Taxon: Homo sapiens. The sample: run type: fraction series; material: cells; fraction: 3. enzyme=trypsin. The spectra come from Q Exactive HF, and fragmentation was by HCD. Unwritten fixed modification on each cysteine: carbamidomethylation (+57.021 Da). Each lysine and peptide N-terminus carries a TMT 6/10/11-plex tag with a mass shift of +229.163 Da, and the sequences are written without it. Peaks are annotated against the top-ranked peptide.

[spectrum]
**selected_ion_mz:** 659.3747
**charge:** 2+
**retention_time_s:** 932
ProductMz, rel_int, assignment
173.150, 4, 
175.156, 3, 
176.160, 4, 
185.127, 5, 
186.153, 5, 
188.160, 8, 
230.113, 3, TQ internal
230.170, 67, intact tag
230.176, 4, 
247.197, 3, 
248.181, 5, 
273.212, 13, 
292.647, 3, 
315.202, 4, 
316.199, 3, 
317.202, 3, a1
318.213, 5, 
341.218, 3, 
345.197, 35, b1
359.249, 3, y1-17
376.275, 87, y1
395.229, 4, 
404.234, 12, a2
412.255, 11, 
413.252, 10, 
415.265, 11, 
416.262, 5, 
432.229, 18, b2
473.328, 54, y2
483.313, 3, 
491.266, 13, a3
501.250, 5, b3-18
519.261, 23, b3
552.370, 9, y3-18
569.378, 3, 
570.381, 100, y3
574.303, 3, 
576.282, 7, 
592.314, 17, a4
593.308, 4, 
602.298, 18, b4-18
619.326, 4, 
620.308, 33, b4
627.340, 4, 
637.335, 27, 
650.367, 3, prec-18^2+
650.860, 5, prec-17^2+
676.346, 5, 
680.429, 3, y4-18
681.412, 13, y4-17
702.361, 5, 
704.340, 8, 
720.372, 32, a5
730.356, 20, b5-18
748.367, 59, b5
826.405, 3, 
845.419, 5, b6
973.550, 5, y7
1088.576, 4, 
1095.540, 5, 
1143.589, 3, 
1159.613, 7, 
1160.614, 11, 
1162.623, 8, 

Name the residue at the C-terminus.
Lysine, K.

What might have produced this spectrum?
DSSTQPPK
Chance of being right: 0.99

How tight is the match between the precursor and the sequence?
The calculated m/z equals 659.3744; accordingly, the error equals +0.5 ppm.

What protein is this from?
Zinc finger CCCH domain-containing protein 18 (ZC3H18, Q86VM9), residues 773 to 780.